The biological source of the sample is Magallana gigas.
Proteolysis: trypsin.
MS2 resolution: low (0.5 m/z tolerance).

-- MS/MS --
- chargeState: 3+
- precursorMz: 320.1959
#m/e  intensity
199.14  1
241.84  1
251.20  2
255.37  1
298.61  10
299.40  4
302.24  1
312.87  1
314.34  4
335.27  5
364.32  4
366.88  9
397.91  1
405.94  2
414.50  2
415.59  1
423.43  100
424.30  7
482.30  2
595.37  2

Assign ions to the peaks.
y5^2 at 298.61; p-18^3 at 314.34; y3 at 335.27; b3 at 364.32; y6^2 at 366.88; y7-18^2 at 414.50; y7^2 at 423.43; y4 at 482.30; y5 at 595.37

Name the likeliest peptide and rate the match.
- ILHLFSTK, near certain, 99%

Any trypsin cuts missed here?
No missed cleavages.

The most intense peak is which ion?
mz=423.43; ion=y7^2; description=the last 7 residues (LHLFSTK), charge 2+

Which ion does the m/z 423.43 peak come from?
m/z 423.43 is y7^2: the last 7 residues (LHLFSTK), charge 2+.